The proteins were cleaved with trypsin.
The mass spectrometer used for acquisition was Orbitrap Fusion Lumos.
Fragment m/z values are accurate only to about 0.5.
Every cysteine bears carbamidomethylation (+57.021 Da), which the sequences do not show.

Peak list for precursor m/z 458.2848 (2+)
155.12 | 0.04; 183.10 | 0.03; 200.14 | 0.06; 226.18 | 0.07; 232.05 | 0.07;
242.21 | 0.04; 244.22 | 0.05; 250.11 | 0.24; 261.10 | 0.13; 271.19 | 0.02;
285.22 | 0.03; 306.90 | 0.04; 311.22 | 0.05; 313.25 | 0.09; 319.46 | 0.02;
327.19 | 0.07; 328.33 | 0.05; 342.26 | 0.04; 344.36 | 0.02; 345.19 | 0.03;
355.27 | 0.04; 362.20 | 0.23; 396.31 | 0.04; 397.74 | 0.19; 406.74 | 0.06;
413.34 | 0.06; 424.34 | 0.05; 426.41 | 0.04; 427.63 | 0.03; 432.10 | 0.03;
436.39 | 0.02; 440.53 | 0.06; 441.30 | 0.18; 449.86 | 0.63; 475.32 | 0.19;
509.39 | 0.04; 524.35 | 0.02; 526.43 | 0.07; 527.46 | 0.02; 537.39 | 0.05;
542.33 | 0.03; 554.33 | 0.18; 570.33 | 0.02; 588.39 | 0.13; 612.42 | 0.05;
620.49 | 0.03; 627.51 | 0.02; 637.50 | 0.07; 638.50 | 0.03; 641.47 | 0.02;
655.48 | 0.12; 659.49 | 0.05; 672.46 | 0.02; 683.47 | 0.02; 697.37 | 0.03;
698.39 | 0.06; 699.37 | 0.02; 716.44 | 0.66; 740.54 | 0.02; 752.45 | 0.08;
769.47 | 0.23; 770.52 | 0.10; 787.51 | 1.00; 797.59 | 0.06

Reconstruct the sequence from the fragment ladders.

The precursor sits at m/z 458.2848 with charge 2+, so the neutral mass is 914.555 Da.

Stepping through the y ions from the C-terminus, beginning from water plus a proton (19.018):
y2 261.10: +242.08 = maybe E + L/I, or K/Q + N; order not shown
y3 362.20: +101.10 = T
y4 475.32: +113.12 = L/I
y5 588.39: +113.07 = L/I
y6 659.49: +71.10 = A
y7 716.44: +56.95 = G
y8 787.51: +71.07 = A
From the end of the y ladder to the whole peptide (MH+): 128.05 = K/Q

b series (read from the N-terminus; start 1.007, a proton):
b2 200.14: +199.13 = maybe A + K/Q; order not shown
b? 441.30: +241.16 = maybe K/Q + L/I; order not shown
b? 554.33: +113.03 = L/I
b? 655.48: +101.15 = T
b? 769.47: +113.99 = N
Last b ion to MH+ minus water: 128.08 = K/Q

Record: peptide KAGAIITNK, matched; mass 914.555 Da, calculated. These steps cannot tell L from I or K from Q.

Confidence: 0.99
Fragment annotation: 261.10 = y2; 362.20 = y3; 475.32 = y4; 588.39 = y5; 659.49 = y6; 716.44 = y7; 787.51 = y8; 200.14 = b2; 441.30 = b5; 554.33 = b6; 655.48 = b7; 769.47 = b8; 244.22 = y2-NH3; 345.19 = y3-NH3; 570.33 = y5-H2O; 641.47 = y6-H2O; 698.39 = y7-H2O; 183.10 = b2-NH3; 311.22 = b4-NH3; 424.34 = b5-NH3; 537.39 = b6-NH3; 637.50 = b7-H2O; 752.45 = b8-NH3; 413.34 = a5; 526.43 = a6; 770.52 = b8 isotope